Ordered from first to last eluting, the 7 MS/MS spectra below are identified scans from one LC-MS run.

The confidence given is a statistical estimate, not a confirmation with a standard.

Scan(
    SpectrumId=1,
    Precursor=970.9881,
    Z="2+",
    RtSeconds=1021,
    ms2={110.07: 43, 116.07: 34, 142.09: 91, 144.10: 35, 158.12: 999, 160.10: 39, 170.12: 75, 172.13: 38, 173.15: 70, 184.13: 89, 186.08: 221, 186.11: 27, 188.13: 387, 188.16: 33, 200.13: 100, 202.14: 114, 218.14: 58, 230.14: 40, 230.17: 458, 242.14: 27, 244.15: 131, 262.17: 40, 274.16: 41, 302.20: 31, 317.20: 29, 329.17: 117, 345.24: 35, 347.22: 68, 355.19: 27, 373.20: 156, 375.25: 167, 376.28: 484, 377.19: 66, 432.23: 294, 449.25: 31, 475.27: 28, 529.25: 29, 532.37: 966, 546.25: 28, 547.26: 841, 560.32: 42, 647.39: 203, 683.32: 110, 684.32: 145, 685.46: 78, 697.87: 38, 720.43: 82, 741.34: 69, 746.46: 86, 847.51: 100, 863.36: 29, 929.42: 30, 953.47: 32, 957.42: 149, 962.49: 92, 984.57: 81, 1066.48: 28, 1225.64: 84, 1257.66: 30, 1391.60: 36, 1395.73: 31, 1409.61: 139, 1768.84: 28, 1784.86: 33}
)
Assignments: 376.28 = y_1; 532.37 = y_3; 647.39 = y_4; 746.46 = y_5; 847.51 = y_6; 984.57 = y_7; 1257.66 = y_10; 697.87 = y_11^2; 317.20 = b_1; 432.23 = b_2; 547.26 = b_3; 684.32 = b_4; 741.34 = b_5; 957.42 = b_7; 1409.61 = b_11; 529.25 = b_3-H2O; 1391.60 = b_11-H2O; 929.42 = a_7; 962.49 = parent-NH3^2; 110.07 = Imm-H; 230.17 = whole tag
Proposed sequence: [+229.1629]-SDDHGSEHTVDGVK[+229.1629]
Confidence: 0.99

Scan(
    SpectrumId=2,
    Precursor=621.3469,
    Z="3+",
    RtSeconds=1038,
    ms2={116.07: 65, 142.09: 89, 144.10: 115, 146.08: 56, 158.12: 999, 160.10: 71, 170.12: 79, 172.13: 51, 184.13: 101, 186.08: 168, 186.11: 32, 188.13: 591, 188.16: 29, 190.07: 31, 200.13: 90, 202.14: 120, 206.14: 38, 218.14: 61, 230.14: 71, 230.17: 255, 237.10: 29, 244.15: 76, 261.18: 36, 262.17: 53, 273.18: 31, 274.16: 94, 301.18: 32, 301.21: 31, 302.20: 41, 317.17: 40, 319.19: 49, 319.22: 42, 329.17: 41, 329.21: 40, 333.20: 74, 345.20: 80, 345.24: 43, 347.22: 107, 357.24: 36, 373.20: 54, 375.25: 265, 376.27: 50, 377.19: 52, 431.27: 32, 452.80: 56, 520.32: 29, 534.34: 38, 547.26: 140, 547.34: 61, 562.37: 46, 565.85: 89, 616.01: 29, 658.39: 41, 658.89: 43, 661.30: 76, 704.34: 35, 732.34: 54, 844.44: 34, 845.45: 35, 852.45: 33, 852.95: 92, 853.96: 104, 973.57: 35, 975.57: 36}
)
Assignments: 376.27 = y_1; 547.34 = y_3; 452.80 = y_4^2; 565.85 = y_6^2; 658.39 = y_8^2; 345.20 = b_1; 547.26 = b_3; 661.30 = b_4; 732.34 = b_5; 704.34 = a_5; 230.17 = whole tag; 658.89 = y_8^2 iso1
Proposed sequence: [+229.1629]-N[+0.9840]SDNAPEK[+229.1629]GNK[+229.1629]
Confidence: 0.90

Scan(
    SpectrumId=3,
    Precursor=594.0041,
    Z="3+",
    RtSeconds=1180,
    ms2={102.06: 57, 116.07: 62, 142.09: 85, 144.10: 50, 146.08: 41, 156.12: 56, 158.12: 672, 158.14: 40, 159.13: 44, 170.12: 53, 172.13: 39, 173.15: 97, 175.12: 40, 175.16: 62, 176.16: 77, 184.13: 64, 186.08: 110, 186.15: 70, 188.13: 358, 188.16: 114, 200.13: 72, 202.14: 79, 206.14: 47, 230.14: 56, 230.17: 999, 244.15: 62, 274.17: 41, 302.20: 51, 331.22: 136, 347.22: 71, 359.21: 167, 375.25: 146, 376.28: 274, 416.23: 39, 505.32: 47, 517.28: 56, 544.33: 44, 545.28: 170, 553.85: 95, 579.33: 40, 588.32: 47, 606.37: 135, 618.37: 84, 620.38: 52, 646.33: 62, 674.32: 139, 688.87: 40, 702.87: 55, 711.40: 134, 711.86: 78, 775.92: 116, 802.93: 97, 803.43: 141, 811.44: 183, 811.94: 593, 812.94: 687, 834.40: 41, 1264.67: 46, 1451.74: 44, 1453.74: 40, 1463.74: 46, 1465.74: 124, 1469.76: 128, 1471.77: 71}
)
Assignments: 376.28 = y_1; 505.32 = y_2; 606.37 = y_3; 553.85 = y_5^2; 618.37 = y_6^2; 711.40 = y_8^2; 359.21 = b_1; 416.23 = b_2; 545.28 = b_3; 674.32 = b_4; 702.87 = b_8^2; 244.15 = y_2-H2O^2; 331.22 = a_1; 517.28 = a_3; 646.33 = a_4; 588.32 = parent-NH3^3; 102.06 = Imm-E; 230.17 = whole tag
Proposed sequence: [+229.1629]-EGEEE[+14.0157]K[+229.1629]TEK[+229.1629]
Confidence: 0.90

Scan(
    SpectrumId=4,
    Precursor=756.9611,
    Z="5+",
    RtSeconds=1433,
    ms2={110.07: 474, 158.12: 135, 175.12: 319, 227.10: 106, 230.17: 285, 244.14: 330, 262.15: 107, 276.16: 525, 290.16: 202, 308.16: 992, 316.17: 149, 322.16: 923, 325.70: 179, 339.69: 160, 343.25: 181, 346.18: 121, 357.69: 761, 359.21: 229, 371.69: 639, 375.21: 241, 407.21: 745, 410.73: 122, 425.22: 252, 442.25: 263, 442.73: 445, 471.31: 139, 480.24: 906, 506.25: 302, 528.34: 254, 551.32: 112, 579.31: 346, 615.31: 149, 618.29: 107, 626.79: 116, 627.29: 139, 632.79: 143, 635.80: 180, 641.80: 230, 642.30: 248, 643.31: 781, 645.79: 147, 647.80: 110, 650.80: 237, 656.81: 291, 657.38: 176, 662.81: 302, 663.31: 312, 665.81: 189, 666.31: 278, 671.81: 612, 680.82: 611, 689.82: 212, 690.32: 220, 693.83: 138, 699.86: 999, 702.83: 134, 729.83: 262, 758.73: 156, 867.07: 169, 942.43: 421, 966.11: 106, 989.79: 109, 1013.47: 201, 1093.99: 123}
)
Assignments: 175.12 = y_1; 346.18 = y_3; 316.17 = y_5^2; 480.24 = y_9^2; 645.79 = y_12^2; 729.83 = y_14^2; 1093.99 = y_21^2; 867.07 = y_25^3; 942.43 = y_27^3; 966.11 = y_28^3; 989.79 = y_29^3; 1013.47 = y_30^3; 359.21 = b_1; 506.25 = b_2; 643.31 = b_3; 322.16 = b_3^2; 371.69 = b_4^2; 407.21 = b_5^2; 442.73 = b_6^2; 442.25 = b_2-CH4SO; 579.31 = b_3-CH4SO; 615.31 = a_3; 110.07 = Imm-H; 230.17 = whole tag
Proposed sequence: [+229.1629]-EM[+15.9949]HVAAAPEANARPSEIAAC[+57.0215]PASEDAAGEREGNR as its M+1 isotope
Confidence: 0.90

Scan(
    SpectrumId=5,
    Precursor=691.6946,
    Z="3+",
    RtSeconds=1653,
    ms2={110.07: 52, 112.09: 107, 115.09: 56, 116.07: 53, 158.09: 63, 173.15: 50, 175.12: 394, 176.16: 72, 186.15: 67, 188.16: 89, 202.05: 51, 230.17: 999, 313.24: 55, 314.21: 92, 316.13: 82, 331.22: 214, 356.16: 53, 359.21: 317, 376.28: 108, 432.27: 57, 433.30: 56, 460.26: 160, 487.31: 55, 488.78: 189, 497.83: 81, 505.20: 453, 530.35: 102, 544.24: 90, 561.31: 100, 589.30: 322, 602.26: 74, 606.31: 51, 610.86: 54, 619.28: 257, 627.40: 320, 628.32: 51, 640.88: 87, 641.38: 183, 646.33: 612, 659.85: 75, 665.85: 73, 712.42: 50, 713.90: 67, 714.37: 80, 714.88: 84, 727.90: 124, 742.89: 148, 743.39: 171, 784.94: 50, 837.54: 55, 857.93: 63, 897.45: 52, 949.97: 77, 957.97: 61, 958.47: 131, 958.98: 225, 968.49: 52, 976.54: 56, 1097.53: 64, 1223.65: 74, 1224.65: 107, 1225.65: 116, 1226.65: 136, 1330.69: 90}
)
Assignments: 175.12 = y_1; 619.28 = y_4; 976.54 = y_5; 488.78 = y_5^2; 1330.69 = y_9; 665.85 = y_9^2; 714.37 = y_10^2; 742.89 = y_11^2; 857.93 = y_13^2; 359.21 = b_1; 460.26 = b_2; 589.30 = b_3; 646.33 = b_4; 897.45 = b_7; 968.49 = b_8; 1097.53 = b_9; 727.90 = b_10^2; 158.09 = y_1-NH3; 505.20 = y_3-NH3; 602.26 = y_4-NH3; 628.32 = b_4-H2O; 331.22 = a_1; 432.27 = a_2; 561.31 = a_3; 316.13 = int PW[+31.9898]; 487.31 = int EK[+229.1629]; 712.42 = int PGAEK[+229.1629]; 112.09 = Imm-R-NH3; 230.17 = whole tag; 714.88 = y_10^2 iso1; 743.39 = y_11^2 iso1
Proposed sequence: [+229.1629]-ETEGPPGAEK[+229.1629]PW[+31.9898]ER
Confidence: 0.85

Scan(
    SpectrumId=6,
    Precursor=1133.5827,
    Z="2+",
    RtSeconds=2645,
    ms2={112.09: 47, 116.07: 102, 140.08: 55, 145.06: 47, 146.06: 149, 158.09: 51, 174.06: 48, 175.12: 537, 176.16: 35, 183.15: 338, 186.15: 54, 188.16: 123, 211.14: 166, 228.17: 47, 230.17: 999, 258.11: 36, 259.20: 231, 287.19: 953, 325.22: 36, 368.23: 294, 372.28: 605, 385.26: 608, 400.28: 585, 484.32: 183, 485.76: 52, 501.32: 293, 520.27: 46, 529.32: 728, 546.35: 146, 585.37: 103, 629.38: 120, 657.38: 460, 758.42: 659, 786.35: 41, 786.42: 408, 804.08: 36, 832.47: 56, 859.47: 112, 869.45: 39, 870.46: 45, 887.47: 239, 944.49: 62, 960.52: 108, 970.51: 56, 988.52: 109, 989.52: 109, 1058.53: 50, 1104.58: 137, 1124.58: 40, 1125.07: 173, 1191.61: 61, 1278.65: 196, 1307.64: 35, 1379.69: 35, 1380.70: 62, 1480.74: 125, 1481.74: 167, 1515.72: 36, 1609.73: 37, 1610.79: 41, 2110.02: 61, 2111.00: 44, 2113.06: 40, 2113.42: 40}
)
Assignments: 175.12 = y_1; 385.26 = y_3; 484.32 = y_4; 585.37 = y_5; 832.47 = y_7; 960.52 = y_8; 1104.58 = y_10; 1191.61 = y_11; 1278.65 = y_12; 1379.69 = y_13; 1480.74 = y_14; 287.19 = b_1; 400.28 = b_2; 529.32 = b_3; 657.38 = b_4; 786.42 = b_5; 887.47 = b_6; 988.52 = b_7; 158.09 = y_1-NH3; 368.23 = y_3-NH3; 758.42 = y_6-NH3; 869.45 = b_6-H2O; 970.51 = b_7-H2O; 1058.53 = b_8-NH3; 259.20 = a_1; 372.28 = a_2; 501.32 = a_3; 629.38 = a_4; 859.47 = a_6; 1124.58 = parent-H2O^2; 1125.07 = parent-NH3^2; 145.06 = int SG; 183.15 = int PI-CO; 211.14 = int PI; 258.11 = int EQ; 112.09 = Imm-R-NH3; 230.17 = whole tag; 989.52 = b_7 iso1; 1481.74 = y_14 iso1
Proposed sequence: [+229.1629]-GLEQETTSSGSQGW[+3.9949]TVPIR
Confidence: 0.90

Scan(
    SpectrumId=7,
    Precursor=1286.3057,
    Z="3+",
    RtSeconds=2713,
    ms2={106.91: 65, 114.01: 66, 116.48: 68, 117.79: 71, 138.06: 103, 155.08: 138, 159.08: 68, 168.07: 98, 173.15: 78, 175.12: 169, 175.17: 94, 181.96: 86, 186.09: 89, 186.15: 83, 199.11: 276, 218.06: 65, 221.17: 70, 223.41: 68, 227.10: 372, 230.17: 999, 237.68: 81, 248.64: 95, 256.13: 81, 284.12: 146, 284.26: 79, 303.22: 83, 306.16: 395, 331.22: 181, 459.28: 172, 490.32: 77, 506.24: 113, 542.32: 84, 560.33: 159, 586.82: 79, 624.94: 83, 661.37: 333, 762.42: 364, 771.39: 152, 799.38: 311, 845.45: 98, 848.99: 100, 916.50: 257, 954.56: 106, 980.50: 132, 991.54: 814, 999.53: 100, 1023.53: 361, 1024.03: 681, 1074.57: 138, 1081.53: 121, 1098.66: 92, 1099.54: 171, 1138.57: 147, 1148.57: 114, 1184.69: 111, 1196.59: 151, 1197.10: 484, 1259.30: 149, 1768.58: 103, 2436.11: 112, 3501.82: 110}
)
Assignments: 175.12 = y_1; 306.16 = y_2; 506.24 = y_4; 1099.54 = y_17^2; 1196.59 = y_19^2; 331.22 = b_1; 459.28 = b_2; 560.33 = b_3; 661.37 = b_4; 762.42 = b_5; 980.50 = b_7; 1081.53 = b_8; 1138.57 = b_9; 542.32 = b_3-H2O; 845.45 = b_6-CH4SO; 916.50 = b_7-CH4SO; 1074.57 = b_9-CH4SO; 303.22 = a_1; 256.13 = int TGP; 284.12 = int GPE; 230.17 = whole tag; 1197.10 = y_19^2 iso1
Proposed sequence: [+229.1629]-TQTTTM[+15.9949]ATGPEVPPPWK[+229.1629]QEGYVASSTEAEMR as its M+2 isotope
Confidence: 0.85
Close rivals: [+229.1629]-TQTTTM[+15.9949]ATGPEVPPPWK[+229.1629]Q[+0.9840]EGYVASSTEAEMR as its M+1 isotope - 0.05
A deamidated peptide is hard to tell from a heavier isotope of the unmodified one.

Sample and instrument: Organism: Mus musculus. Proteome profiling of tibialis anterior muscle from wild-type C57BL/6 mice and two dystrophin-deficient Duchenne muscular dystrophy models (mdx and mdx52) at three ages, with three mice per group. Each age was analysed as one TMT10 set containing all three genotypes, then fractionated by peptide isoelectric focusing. Sample conditions: strain: C57BL/6 background; material: tibialis anterior muscle; health: mixed: healthy and Duchenne muscular dystrophy models; multiplexed genotypes: wild type, mdx, mdx52 (3 mice each); fraction: IEF fraction 48. The peptides result from digestion with trypsin. Acquired on Q Exactive with HCD.